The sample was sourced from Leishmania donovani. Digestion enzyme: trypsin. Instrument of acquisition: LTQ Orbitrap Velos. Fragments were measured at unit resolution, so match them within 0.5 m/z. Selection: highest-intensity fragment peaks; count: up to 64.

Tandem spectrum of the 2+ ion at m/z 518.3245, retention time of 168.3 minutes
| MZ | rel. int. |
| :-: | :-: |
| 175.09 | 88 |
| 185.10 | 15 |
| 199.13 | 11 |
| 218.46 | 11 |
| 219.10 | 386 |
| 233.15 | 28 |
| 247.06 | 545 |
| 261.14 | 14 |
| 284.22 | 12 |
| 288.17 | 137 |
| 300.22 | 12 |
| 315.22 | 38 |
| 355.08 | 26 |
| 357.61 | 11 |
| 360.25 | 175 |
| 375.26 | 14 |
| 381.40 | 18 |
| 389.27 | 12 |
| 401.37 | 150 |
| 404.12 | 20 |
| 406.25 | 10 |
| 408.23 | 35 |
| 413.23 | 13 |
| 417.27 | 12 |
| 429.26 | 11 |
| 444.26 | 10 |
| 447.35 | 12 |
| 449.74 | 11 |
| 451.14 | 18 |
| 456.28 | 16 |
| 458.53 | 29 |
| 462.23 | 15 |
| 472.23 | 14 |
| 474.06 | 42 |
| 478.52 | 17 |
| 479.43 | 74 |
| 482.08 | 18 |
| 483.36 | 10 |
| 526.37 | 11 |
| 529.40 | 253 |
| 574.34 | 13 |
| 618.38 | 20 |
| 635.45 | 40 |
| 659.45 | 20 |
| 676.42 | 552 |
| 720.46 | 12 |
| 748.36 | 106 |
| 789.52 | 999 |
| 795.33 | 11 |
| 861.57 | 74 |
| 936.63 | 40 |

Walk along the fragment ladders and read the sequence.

A precursor at m/z 518.3245 with charge 2+ means a neutral mass of 1034.634 Da.

y ions: C-terminus first, starting mass water plus a proton (19.018):
y1 175.09: +156.07 = R
y2 288.17: +113.08 = L/I
y3 401.37: +113.20 = L/I
y4 529.40: +128.03 = K/Q
y5 676.42: +147.02 = F
y6 789.52: +113.10 = L/I
y7 936.63: +147.11 = F
Gap from the last y ion to MH+: 99.01 = V

Reading from the N-terminal end, the b series starts at a proton (1.007):
b2 247.06: +246.05 = possibly D + M, or F + V, or M(+15.99) + V (order not shown)
b3 360.25: +113.19 = L/I
b5 635.45: +275.20 = possibly C(+57.02) + D, or F + K/Q, or K/Q + M(+15.99) (order not shown)
b6 748.36: +112.91 = L/I
b7 861.57: +113.21 = L/I
What remains between the final b ion and the whole peptide (MH+, less water)? 156.06 = R

The spectrum is assigned to VFLFQLIR, calculated mass 1034.628 Da. Note that the steps do not separate L from I or K from Q.

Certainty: near certain, 99%
Assigned peaks:
mz,ion
175.09,y1
219.10,a2
247.06,b2
288.17,y2
360.25,b3
401.37,y3
479.43,a4
529.40,y4
635.45,b5
676.42,y5
748.36,b6
789.52,y6
861.57,b7
936.63,y7